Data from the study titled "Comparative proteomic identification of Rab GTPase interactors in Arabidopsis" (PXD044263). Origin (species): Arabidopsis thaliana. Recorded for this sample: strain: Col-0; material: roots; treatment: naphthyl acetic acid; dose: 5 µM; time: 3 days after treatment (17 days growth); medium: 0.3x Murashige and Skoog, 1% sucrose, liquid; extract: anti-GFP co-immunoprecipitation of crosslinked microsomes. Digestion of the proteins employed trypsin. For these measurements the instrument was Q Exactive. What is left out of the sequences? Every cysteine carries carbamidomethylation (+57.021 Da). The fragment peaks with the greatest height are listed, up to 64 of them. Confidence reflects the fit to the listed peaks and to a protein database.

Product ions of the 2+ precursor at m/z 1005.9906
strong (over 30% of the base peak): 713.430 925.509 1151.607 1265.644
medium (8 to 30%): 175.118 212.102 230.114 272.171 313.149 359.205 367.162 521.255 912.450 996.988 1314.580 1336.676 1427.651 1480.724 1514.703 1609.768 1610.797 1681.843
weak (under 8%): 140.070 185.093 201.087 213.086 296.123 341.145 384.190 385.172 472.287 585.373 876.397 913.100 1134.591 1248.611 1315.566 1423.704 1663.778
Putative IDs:
1. QTTAEGSANPEPDQILSPR (confidence 0.99)
PTMs: none | Formula: C83H135N25O33 | Mass error: +0.6 ppm | Matched intensity: 82% | Backbone bonds with an ion: 14 of 18 | Residues whose order the peaks leave open: Q1-T2, T3-A4, P10-E11, P12-D13
Marked peaks:
  175.118 y1
  185.093 internal SP
  201.087 internal AE
  212.102 b2-H2O
  213.086 b2-NH3
  230.114 b2
  272.171 y2
  313.149 b3-H2O
  341.145 internal NPE
  359.205 y3
  384.190 b4-H2O
  385.172 b4-NH3
  472.287 y4
  585.373 y5
  713.430 y6
  925.509 y8
  996.988 p-H2O(2+)
  1134.591 y10-NH3
  1151.607 y10
  1248.611 y11-NH3
  1265.644 y11
  1336.676 y12
  1423.704 y13
  1480.724 y14
  1609.768 y15
  1663.778 y16-NH3